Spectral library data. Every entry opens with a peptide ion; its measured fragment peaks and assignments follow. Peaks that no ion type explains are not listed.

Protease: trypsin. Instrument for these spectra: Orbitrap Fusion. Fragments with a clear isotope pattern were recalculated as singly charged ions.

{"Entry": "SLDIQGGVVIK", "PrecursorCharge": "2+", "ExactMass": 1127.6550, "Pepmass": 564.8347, "peaks": {"101.071": [5, "immonium Q"],"129.102": [10, "y1-H2O"],"147.112": [12, "y1"],"171.149": [22, "int VV-CO"],"173.129": [100, "a2"],"199.144": [4, "int VV"],"201.123": [60, "b2"],"229.119": [12, "int LD"],"260.196": [6, "y2"],"316.149": [56, "b3"],"359.267": [6, "y3"],"429.237": [4, "b4"],"572.379": [28, "y6"],"683.408": [15, "y7-NH3"],"700.437": [27, "y7"],"813.510": [13, "y8"],"928.547": [52, "y9"]}}
Match confidence: 99%

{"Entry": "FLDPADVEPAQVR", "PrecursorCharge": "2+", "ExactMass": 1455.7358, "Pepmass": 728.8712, "peaks": {"101.071": [61, "immonium Q"],"120.081": [100, "immonium F"],"175.119": [55, "y1"],"233.165": [49, "a2"],"261.160": [21, "b2"],"274.186": [20, "y2"],"284.126": [29, "int DPA"],"376.190": [15, "b3"],"570.337": [85, "y5"],"699.375": [28, "y6"],"798.444": [24, "y7"],"913.482": [59, "y8"],"984.498": [15, "y9"],"1081.560": [40, "y10"],"1196.576": [16, "y11"]}}
Match confidence: 90%

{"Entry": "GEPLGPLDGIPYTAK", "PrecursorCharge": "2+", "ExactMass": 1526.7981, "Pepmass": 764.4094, "peaks": {"102.055": [7, "immonium E"],"129.102": [20, "y1-H2O"],"136.076": [100, "immonium Y"],"147.113": [17, "y1"],"218.150": [7, "y2"],"284.124": [16, "b3"],"454.227": [9, "b5"],"579.311": [50, "y5"],"692.403": [20, "y6"],"749.412": [9, "y7"],"959.522": [26, "y9-H2O"],"1074.568": [14, "y10"],"1341.739": [21, "y13"]}}
Match confidence: 99%